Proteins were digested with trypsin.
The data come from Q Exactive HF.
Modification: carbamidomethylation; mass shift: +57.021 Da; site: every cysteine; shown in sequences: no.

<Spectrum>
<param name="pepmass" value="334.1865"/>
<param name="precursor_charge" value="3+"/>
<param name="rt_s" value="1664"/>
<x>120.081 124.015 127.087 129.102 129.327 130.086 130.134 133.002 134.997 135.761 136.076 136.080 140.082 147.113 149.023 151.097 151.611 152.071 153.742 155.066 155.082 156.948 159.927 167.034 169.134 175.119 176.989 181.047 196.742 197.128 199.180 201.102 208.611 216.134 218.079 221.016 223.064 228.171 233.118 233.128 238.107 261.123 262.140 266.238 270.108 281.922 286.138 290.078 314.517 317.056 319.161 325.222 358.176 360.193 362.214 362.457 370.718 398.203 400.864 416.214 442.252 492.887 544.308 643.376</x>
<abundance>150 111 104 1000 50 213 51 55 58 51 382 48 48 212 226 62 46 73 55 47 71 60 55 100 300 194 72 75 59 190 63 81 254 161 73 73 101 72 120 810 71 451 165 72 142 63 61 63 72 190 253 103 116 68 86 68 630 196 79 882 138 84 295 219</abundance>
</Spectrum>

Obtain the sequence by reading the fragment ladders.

The precursor sits at m/z 334.1865 with charge 3+, so the neutral mass is 999.538 Da.

The y series is read from the C-terminus and starts from water plus a proton (19.018):
y1 147.113: +128.095 = K
y2 262.140: +115.027 = D
y3 319.161: +57.021 = G
y4 416.214: +97.053 = P
y5 544.308: +128.094 = K
y6 643.376: +99.068 = V
Intact peptide (MH+) less the final y ion: 357.17 = a gap, left open

b series, read from the N-terminus, starting from a proton (1.007):
b2 261.123: +260.116 = perhaps L/I + M(+15.99), or P + Y (order unknown)
b3 358.176: +97.053 = P

From these steps alone: {260.116}PVKPGDK.

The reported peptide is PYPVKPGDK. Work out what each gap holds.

The gap of 260.116 is PY, calculated 260.116.
Calculated mass 999.539 Da; observed 999.538 Da.

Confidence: very strong, 99%
Annotation: {"y1-H2O": 129.102, "y4": 416.214, "a2": 233.128, "y7^2": 370.718, "b2": 261.123, "imm Y": 136.076, "int(PV-CO)": 169.134, "y5": 544.308, "y4^2": 208.611, "y3": 319.161, "y6": 643.376, "y1-NH3": 130.086, "y1": 147.113, "y4-H2O": 398.203, "int(PV)": 197.128, "y2": 262.140, "int(PGD)": 270.108, "b3": 358.176, "int(PG-CO)": 127.087, "int(PVK)": 325.222, "int(VK)": 228.171, "int(PG)": 155.082, "int(YPV)": 360.193}